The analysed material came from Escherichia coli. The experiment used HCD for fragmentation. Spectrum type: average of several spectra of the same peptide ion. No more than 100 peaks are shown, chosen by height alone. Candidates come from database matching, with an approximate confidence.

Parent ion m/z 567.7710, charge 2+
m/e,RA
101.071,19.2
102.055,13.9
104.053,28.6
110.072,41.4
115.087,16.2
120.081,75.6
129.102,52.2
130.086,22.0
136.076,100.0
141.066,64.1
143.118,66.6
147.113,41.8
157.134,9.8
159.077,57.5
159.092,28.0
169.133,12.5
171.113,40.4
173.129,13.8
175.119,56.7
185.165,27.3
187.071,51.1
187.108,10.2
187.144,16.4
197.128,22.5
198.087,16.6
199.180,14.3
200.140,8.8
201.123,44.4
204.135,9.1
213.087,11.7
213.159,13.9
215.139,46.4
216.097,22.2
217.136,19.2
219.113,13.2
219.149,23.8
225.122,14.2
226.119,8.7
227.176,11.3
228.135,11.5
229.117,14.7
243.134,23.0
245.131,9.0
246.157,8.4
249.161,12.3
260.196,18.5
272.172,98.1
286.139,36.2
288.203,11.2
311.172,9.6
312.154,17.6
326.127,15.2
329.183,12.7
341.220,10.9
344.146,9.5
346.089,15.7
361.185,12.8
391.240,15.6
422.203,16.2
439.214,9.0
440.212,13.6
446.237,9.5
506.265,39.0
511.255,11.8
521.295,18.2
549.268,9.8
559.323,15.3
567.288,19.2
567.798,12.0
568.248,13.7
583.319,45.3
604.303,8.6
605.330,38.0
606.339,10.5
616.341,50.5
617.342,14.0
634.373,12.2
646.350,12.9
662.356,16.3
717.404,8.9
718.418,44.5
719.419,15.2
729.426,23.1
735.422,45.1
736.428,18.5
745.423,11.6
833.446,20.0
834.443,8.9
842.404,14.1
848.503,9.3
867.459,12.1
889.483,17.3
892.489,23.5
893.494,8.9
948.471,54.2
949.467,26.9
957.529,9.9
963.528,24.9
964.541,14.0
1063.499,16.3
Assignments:
mz,ion
147.113,y1
260.196,y2
391.240,y3
506.265,y4
605.330,y5
718.418,y6
833.446,y7
948.471,y8
1063.499,y9
187.071,b2
129.102,y1-H2O
130.086,y1-NH3
159.077,a2
104.053,Imm-M
606.339,y5 isotope
719.419,y6 isotope
834.443,y7 isotope
949.467,y8 isotope
Candidates, best first:
1) ADN(deam)DLVDMIK, confident
Molecular formula: C47H79N11O19S
Monoisotopic mass: 1133.5274 Da
Share of listed intensity explained: 24%
From protein: Mannonate dehydratase (uxuA, P24215)
Taxon: Escherichia coli
Residues whose order the peaks leave open: none